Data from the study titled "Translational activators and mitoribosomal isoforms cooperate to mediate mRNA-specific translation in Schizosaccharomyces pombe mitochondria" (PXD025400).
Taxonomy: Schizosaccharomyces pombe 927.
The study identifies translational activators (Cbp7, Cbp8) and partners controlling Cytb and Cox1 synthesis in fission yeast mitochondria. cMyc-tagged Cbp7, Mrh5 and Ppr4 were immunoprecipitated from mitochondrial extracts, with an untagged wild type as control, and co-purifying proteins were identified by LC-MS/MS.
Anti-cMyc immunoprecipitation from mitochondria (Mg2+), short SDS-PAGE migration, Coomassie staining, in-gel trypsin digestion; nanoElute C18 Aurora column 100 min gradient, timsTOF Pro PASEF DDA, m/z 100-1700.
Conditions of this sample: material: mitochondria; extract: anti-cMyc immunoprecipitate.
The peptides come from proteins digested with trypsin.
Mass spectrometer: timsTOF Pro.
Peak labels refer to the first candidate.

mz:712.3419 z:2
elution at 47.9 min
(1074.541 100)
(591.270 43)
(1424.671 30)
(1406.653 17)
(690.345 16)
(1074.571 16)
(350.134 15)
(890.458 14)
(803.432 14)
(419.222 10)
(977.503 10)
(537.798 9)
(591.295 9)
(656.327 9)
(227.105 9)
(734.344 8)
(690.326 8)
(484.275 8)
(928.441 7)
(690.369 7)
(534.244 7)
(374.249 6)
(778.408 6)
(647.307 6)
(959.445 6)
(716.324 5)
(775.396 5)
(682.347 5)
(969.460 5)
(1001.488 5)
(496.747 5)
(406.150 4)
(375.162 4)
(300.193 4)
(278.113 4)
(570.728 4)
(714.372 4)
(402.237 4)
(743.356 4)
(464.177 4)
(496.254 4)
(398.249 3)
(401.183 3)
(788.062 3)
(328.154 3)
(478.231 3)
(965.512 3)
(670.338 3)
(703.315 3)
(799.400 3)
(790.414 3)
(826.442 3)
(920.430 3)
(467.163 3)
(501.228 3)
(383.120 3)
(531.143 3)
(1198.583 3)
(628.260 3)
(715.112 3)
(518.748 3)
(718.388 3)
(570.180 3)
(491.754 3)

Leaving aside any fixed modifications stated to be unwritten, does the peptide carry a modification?
Modifications to report: none.

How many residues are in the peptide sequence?
Peptide length = 14 residues.

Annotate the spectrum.
419.222: y4, 534.244: y5, 591.270: y6, 690.345: y7, 803.432: y8, 890.458: y9, 977.503: y10, 1074.541: y11, 350.134: b3, 734.344: b7, 716.324: b7-H2O, 300.193: internal SLV, 484.275: internal PSSLV

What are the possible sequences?
YGEPSSLVGDSANK, near certain

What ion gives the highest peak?
The ion observed at m/z 1074.541 is y11. It represents the last 11 residues (PSSLVGDSANK), charge 1+.

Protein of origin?
Probable importin c550.11 (SPCC550.11, O59809), residues 271 to 284.

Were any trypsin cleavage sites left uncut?
No missed sites.

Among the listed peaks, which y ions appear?
y4, y5, y6, y7, y8, y9, y10 and y11.